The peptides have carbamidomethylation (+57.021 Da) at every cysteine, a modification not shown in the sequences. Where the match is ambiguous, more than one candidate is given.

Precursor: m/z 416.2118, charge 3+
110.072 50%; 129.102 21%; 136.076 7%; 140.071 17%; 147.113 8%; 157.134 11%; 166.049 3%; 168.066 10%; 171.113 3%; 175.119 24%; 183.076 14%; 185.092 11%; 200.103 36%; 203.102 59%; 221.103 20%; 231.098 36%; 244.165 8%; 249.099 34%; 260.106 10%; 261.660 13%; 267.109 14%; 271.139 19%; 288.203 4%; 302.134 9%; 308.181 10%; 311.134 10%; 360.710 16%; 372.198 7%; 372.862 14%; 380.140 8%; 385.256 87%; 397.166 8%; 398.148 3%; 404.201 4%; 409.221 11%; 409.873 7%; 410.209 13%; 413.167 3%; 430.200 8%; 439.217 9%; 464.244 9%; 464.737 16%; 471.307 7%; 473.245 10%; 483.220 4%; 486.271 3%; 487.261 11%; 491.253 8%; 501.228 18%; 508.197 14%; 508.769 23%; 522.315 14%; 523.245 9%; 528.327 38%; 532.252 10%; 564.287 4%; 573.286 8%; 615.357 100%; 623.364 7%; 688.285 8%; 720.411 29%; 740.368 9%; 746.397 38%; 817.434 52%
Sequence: TEAQAMSGARPK
Est. probability: 0.99
Mods: none
Calculated monoisotopic mass: 1245.6136 Da
Precursor error: +0.0 ppm
Intensity explained: 51%
Bonds covered: 10 of 11
Species: Homo sapiens
Observed mass: 1245.614 Da
Interpreted peaks: {"y1-H2O": 129.102, "y1": 147.113, "int(AQ)": 200.103, "a2": 203.102, "b2": 231.098, "y2": 244.165, "int(AQA)": 271.139, "b3": 302.134, "y6(2+)": 308.181, "int(SGAR)": 372.198, "y8(2+)": 409.221, "precursor-H2O(3+)": 410.209, "b4-NH3": 413.167, "y9-H2O(2+)": 464.244, "y9-NH3(2+)": 464.737, "y4": 471.307, "y9(2+)": 473.245, "b5-H2O": 483.220, "b5": 501.228, "y10(2+)": 508.769, "y5": 528.327, "y11-H2O(2+)": 564.287, "y11(2+)": 573.286, "y6": 615.357, "y7": 746.397, "y8": 817.434}

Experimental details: Derived from Homo sapiens. For digestion, trypsin was used. Fragment ions were generated by HCD.